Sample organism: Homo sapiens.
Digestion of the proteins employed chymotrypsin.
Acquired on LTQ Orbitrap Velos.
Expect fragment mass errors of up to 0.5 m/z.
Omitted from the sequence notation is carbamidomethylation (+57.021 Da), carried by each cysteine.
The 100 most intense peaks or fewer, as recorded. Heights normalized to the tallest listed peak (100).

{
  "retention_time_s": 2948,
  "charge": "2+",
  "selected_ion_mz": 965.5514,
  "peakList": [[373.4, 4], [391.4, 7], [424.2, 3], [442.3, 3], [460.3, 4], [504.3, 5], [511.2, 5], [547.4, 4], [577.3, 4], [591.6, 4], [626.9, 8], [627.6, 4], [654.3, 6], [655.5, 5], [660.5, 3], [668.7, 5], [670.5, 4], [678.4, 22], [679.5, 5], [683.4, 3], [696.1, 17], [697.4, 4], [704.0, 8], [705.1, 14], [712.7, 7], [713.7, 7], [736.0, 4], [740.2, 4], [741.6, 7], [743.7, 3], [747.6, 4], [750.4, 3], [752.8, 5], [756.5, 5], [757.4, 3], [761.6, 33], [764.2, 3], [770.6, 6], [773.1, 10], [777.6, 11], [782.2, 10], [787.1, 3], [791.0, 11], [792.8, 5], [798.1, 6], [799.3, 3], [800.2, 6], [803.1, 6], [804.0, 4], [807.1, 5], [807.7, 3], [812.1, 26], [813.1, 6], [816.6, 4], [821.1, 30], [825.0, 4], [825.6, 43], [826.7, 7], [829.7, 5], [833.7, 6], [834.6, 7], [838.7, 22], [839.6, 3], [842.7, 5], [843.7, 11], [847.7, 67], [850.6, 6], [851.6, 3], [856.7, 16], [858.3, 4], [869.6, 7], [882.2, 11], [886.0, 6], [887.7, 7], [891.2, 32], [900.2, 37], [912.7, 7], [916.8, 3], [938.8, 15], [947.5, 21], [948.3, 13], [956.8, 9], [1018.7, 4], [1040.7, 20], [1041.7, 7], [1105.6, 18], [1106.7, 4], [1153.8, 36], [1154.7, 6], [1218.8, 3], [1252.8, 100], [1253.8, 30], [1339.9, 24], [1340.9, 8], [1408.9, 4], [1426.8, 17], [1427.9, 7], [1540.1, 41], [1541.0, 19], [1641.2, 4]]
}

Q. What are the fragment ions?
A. y4 at 391.4, y5 +I at 504.3, y7 +SS at 678.4, y8 +V at 777.6, y10 +QI at 1018.7, y11 +S at 1105.6, y12 +I at 1218.8, b7 at 825.6, b8 +S at 912.7, b9 +Q at 1040.7, b10 +I at 1153.8, b11 +V at 1252.8, b11^2 at 626.9, b12 +S at 1339.9, b13 +S at 1426.8, b14 +I at 1540.1, b15^2 +T at 821.1, b16^2 +A at 856.7, b17^2 +S at 900.2, y7-H2O at 660.5, b13-H2O at 1408.9, b13-H2O^2 at 705.1, b14-H2O^2 at 761.6, b16-H2O^2 at 847.7, parent-H2O^2 at 956.8, y7+i at 679.5, b7+i at 826.7, b9+i at 1041.7, y11+i at 1106.7, b10+i at 1154.7, b11+i at 1253.8, b12+i at 1340.9, b13+i at 1427.9, b14+i at 1541.0

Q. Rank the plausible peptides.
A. TNLNRLISQIVSSITASL 99%

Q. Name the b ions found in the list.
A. b7, b8, b9, b10, b11, b12, b13, b14, b15, b16 and b17.

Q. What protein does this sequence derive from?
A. Tubulin alpha-1B chain (TUBA1B, P68363), residues 225 to 242; it is shared, with other genes numbering 4.